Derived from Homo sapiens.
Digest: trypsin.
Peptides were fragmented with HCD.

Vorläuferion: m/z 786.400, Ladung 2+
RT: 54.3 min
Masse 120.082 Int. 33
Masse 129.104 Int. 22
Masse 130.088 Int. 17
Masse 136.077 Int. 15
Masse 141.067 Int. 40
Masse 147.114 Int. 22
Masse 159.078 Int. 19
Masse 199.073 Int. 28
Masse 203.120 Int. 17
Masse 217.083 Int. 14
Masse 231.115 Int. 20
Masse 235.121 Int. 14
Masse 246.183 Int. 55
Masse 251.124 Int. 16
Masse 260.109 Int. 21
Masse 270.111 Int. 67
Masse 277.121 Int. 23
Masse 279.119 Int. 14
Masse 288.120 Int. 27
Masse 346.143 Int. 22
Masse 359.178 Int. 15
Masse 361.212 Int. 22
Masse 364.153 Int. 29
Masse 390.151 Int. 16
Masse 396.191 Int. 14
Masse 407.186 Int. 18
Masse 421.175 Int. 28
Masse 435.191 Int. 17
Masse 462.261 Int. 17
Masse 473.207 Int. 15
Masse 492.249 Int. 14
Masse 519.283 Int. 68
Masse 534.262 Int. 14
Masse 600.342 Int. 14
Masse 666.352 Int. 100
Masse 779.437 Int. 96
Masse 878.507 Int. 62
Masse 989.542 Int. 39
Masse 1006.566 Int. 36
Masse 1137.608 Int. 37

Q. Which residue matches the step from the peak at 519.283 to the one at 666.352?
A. The spacing of 147.069 matches phenylalanine (F), whose residue mass is 147.068.

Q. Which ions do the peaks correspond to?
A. 120.082 imm F, 129.104 y1-H2O+, 130.088 y1-NH3+, 141.067 b2-H2O+, 147.114 y1+, 159.078 b2+, 199.073 internal SE-H2O, 217.083 internal SE, 246.183 y2+, 251.124 internal FM-CO, 260.109 internal MQ, 270.111 b3-H2O+, 277.121 internal EF, 279.119 internal FM, 288.120 b3+, 346.143 internal SEF-H2O, 359.178 internal MQV, 361.212 y3+, 364.153 internal SEF, 421.175 internal FGTD, 435.191 b4+, 462.261 y4+, 519.283 y5+, 666.352 y6+, 779.437 y7+, 878.507 y8+, 989.542 y9-NH3+, 1006.566 y9+, 1137.608 y10+

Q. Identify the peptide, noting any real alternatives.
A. ASEFMQVIFGTDVK
Estimated confidence: 99%

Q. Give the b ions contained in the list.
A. b2, b3 and b4.

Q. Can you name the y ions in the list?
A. y1, y2, y3, y4, y5, y6, y7, y8, y9 and y10.